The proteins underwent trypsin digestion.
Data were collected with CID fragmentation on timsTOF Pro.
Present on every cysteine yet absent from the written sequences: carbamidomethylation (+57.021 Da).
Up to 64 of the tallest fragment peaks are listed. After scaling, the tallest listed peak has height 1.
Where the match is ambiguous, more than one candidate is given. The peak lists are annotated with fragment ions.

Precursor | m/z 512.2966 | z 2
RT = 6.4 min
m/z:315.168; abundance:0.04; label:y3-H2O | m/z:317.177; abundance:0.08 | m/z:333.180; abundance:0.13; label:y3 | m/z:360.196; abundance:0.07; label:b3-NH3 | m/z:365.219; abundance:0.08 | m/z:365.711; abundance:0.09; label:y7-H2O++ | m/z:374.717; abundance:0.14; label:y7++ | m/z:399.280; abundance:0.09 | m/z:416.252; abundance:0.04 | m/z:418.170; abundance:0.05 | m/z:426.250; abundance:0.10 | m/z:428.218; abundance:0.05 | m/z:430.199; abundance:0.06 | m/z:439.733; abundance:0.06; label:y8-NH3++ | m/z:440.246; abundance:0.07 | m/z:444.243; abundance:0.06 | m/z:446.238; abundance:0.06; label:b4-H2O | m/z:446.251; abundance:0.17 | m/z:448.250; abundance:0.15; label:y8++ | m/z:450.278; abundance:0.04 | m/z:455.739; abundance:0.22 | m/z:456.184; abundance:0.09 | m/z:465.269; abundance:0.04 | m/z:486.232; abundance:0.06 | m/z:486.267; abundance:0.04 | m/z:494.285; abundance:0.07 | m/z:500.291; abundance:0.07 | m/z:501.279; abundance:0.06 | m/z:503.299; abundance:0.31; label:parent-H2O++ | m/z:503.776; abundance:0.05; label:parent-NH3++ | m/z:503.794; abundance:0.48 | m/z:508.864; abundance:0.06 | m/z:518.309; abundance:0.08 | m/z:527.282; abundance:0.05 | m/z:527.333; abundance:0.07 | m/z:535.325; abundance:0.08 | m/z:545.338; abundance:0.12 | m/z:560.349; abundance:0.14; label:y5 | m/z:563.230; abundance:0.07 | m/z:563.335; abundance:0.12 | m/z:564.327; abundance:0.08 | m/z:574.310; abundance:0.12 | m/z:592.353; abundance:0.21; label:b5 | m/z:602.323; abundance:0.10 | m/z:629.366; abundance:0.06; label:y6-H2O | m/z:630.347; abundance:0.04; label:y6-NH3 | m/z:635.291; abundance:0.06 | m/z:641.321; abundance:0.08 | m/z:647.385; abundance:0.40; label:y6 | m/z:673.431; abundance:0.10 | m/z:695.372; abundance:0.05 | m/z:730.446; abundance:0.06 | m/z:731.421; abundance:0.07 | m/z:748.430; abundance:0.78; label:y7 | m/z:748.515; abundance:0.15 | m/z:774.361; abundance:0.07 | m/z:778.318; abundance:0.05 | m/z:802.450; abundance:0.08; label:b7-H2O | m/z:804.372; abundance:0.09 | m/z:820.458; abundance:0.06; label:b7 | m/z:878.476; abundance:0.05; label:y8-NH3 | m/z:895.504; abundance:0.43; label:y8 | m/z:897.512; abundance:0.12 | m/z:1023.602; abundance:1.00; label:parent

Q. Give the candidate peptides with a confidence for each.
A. KFTSKVEGK
Probability: 99%